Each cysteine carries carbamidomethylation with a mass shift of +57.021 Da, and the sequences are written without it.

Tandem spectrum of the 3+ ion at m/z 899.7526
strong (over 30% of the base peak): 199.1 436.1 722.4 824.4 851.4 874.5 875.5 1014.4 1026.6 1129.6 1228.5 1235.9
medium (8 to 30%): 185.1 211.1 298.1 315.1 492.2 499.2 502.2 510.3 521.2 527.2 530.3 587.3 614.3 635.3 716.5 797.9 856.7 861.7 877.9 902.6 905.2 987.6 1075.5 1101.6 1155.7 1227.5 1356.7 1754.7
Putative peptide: GQELAFPLSPDWQVDYESYTWR[Label:13C(6)15N(4)] - confident
Modified residues: a heavy SILAC label on R22; Formula: C119[13C]6H171N25[15N]4O38; Precursor mass error: -2.3 ppm; Matched intensity: 39%; Bonds covered: 13 of 21; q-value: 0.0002; Protein match: Elongation factor 1-gamma (EEF1G, P26641); Organism: Homo sapiens
Labelled peaks: y1 at 185.1 | b3-NH3 at 298.1 | b3 at 315.1 | b5 at 499.2 | y4 at 635.3 | y5 at 722.4 | y6 at 851.4 | y13++ at 877.9 | y7 at 1014.4 | y16++ at 1026.6 | y8 at 1129.6 | b11 at 1155.7 | y9 at 1228.5 | y10 at 1356.7 | y13 at 1754.7

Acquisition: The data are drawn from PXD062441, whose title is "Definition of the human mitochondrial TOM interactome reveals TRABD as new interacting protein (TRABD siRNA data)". The sample originates from Homo sapiens. The sample: strain: HEK293 Flp-In T-REx; material: whole cell lysate; medium: SILAC DMEM high glucose with 10% dialyzed FBS; time: 72 h after siRNA transfection; silac mix: TRABD siRNA versus non-targeting siRNA. Protease: trypsin. Setup: Orbitrap Ascend, HCD. MS2 resolution: low (0.5 m/z tolerance).